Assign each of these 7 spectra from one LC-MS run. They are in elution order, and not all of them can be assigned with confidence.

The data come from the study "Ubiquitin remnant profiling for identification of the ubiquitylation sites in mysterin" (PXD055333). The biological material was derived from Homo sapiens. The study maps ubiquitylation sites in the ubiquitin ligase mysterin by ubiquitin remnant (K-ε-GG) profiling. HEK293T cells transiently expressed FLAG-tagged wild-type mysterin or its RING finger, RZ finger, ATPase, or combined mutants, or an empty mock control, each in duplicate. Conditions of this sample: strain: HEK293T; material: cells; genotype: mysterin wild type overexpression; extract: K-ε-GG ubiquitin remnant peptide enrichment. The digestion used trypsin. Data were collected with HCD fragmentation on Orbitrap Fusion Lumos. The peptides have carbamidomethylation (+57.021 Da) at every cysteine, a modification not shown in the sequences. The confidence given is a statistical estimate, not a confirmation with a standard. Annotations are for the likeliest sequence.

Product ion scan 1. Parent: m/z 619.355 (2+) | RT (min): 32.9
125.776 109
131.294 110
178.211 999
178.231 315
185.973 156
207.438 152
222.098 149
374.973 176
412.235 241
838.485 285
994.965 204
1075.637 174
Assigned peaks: y4 at 412.235 | y7 at 838.485
Best candidate: IATNALK[+114.0429]GHAK
Confidence: 0.60

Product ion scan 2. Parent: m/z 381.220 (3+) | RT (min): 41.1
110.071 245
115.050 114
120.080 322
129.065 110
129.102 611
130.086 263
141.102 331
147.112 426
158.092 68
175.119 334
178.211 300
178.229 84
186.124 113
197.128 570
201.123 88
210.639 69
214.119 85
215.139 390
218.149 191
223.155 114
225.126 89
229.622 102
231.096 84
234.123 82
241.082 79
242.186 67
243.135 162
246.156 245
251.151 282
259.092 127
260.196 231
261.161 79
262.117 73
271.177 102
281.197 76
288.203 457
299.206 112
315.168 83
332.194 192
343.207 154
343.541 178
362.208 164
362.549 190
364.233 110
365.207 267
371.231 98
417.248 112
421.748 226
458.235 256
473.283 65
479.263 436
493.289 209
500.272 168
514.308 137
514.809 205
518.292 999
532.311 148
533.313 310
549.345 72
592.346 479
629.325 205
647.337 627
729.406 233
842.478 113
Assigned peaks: y1 at 147.112 | y2 at 218.149 | y3 at 332.194 | y4 at 479.263 | y5 at 592.346 | y6 at 729.406 | y6(2+) at 365.207 | y7(2+) at 421.748 | y1-H2O at 129.102 | y1-NH3 at 130.086 | y2-NH3 at 201.123 | y3-NH3 at 315.168 | int LHI at 364.233 | int K[+114.0429]LH at 493.289 | Imm-H at 110.071 | Imm-F at 120.080
Best candidate: GK[+114.0429]LHIFNAK
Confidence: 0.99
Molecular formula: C52H84N16O13
Source protein: PHD finger protein 6 (PHF6, Q8IWS0)
Residues: 226-234
Species: Homo sapiens
Order taken from the database: G1-K2

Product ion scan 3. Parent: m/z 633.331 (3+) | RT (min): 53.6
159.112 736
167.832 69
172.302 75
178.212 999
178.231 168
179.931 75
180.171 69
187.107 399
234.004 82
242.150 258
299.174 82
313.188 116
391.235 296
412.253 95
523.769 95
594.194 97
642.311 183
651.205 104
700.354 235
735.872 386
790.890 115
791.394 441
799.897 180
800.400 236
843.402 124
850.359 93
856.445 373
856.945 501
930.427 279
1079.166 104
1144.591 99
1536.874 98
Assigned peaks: y3 at 391.235 | y7 at 843.402 | y8 at 930.427 | y11(2+) at 700.354 | y12(2+) at 735.872 | y13(2+) at 799.897 | y14(2+) at 856.445 | b2 at 187.107 | y10-NH3(2+) at 642.311 | y13-H2O(2+) at 790.890 | y13-NH3(2+) at 791.394 | a2 at 159.112 | int IQ at 242.150 | int QAV at 299.174 | int IQA at 313.188 | int VIQA at 412.253 | y13(2+) iso1 at 800.400 | y14(2+) iso1 at 856.945
Best candidate: SVIQAVQK[+114.0429]SEEGHPFK
Confidence: 0.90
Molecular formula: C83H132N24O27
Source protein: Reticulon-3 (RTN3, O95197)
Residues: 898-913
Species: Homo sapiens
Order taken from the database: S1-V2, V6-K8, E10-H13, P14-K16

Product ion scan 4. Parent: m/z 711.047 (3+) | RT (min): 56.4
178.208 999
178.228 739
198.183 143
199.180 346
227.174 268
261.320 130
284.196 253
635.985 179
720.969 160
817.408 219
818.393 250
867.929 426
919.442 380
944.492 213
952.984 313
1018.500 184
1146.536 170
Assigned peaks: y8 at 919.442 | y9 at 1018.500 | y14(2+) at 817.408 | y15(2+) at 867.929 | y17(2+) at 952.984 | b2 at 227.174 | b3 at 284.196 | a2 at 199.180
Best candidate: LLGLTGSTK[+114.0429]QVAQASHSYR
Confidence: 0.90
Molecular formula: C91H151N29O30
Source protein: Protein SCO2 homolog, mitochondrial (SCO2, O43819)
Residues: 188-206
Species: Homo sapiens
Order taken from the database: G6-Q10, A12-R19

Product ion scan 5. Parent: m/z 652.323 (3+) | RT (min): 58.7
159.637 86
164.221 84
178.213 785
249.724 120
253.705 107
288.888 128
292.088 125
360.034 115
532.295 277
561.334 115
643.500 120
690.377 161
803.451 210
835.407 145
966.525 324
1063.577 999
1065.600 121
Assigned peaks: y4 at 561.334 | y5 at 690.377 | y7 at 966.525 | y8 at 1063.577 | y8(2+) at 532.295
Best candidate: VGSGDTNNFPYLEK[+114.0429]TAK
Confidence: 0.85
Molecular formula: C85H131N23O30
Source protein: N-acetylneuraminate-9-phosphate synthase (NANS, Q9NR45)
Residues: 132-148
Species: Homo sapiens
Order taken from the database: V1-F9, Y11-L12, K14-K17

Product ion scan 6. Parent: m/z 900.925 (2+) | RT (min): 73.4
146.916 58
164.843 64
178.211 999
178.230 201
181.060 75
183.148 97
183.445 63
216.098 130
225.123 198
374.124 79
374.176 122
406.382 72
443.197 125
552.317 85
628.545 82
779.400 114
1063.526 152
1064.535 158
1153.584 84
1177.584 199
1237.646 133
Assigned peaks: y6 at 779.400 | y10 at 1063.526 | y11 at 1177.584 | b3 at 374.176 | b2-H2O at 225.123 | b4-H2O at 443.197 | y10 iso1 at 1064.535
Best candidate: [+42.0106]-SIMSYNGGAVMAMK[+114.0429]GK
Confidence: 0.85
Molecular formula: C75H125N21O24S3
Source protein: Proteasome subunit beta type-3 (PSMB3, P49720)
Residues: 2-17
Species: Homo sapiens
Order taken from the database: S1-M3, S4-Y5, G7-V10, M11-K16

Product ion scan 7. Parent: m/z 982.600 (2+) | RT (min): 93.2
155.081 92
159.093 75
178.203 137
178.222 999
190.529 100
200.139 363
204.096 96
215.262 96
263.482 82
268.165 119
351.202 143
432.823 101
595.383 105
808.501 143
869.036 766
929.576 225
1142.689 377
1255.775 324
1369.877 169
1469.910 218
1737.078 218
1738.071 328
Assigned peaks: y7 at 929.576 | y9 at 1142.689 | y10 at 1255.775 | y12 at 1469.910 | y15 at 1737.078 | y15(2+) at 869.036 | a2 at 200.139 | int PG at 155.081 | int IPG at 268.165 | int PGITLL at 595.383 | y15 iso1 at 1738.071
Best candidate: NIPGITLLNVSK[+114.0429]LNILK
Confidence: 0.75
Next best: NIPGITLLNVSKLNILK[+114.0429] (0.10)
Same sequence; the site is what is uncertain.
Source protein: Large ribosomal subunit protein uL4 (RPL4, P36578)
Residues: 223-239
Species: Homo sapiens